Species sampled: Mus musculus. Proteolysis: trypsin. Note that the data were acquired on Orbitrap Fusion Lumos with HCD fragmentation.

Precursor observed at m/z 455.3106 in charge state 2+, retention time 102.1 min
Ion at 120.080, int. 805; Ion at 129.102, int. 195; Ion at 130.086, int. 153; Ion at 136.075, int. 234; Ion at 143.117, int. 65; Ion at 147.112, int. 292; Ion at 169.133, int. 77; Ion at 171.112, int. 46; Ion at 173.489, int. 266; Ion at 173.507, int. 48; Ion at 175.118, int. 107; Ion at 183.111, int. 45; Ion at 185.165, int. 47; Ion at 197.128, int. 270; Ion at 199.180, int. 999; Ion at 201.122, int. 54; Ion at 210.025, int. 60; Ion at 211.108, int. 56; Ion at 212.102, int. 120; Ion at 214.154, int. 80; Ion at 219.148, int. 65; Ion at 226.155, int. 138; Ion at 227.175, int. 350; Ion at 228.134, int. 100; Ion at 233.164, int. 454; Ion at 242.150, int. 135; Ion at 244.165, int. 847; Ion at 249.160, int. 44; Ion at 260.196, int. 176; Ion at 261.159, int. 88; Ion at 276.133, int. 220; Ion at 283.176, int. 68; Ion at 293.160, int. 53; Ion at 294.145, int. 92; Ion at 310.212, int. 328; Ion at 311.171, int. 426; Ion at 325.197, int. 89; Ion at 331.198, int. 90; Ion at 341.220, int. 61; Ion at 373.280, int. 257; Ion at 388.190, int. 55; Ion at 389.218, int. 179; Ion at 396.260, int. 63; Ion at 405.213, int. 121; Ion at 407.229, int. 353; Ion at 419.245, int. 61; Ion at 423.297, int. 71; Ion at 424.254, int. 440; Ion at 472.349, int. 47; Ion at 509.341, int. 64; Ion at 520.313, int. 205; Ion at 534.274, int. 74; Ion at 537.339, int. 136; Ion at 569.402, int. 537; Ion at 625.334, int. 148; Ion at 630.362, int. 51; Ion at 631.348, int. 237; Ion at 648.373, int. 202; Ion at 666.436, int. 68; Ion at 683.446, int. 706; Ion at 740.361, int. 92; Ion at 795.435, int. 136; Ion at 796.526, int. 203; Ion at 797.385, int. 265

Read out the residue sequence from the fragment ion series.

Taking the precursor at m/z 455.3106 with its charge of 2+, we get a neutral mass of 908.607 Da.

The y-ion series, read from the C-terminus, with a start of 19.018 (water plus a proton):
y1 147.112: +128.094 = K
y2 260.196: +113.084 = L/I
y3 373.280: +113.084 = L/I
y4 472.349: +99.069 = V
y5 569.402: +97.053 = P
y6 683.446: +114.044 = N
y7 796.526: +113.080 = L/I
Spacing between the final y ion and MH+: 113.09 = L/I

Reading from the N-terminal end, the b series starts at a proton (1.007):
b2 227.175: +226.168 = a gap consistent with L/I + L/I
b3 341.220: +114.045 = N
b5 537.339: +196.119 = possibly P + V (order not shown)
Difference between MH+ less water and the last b ion: 354.26 = an unread stretch

The peptide assignment is ILNPVIIK, for which the calculated mass is 908.606 Da. The masses do not tell L from I, so that choice is not read from the ladders.

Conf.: very high, 99%
Explained peaks: 147.112 is y1, 260.196 is y2, 373.280 is y3, 472.349 is y4, 569.402 is y5, 683.446 is y6, 796.526 is y7, 227.175 is b2, 341.220 is b3, 537.339 is b5, 129.102 is y1-H2O, 130.086 is y1-NH3, 520.313 is b5-NH3, 199.180 is a2, 509.341 is a5, 310.212 is internal PVI, 311.171 is internal NPV, 423.297 is internal PVII, 424.254 is internal LNPV
Likely also present: LFQLYPK [z=2] - 244.165 is y2, 261.159 is b2, 389.218 is b3, 407.229 is y3, 648.373 is y5, 795.435 is y6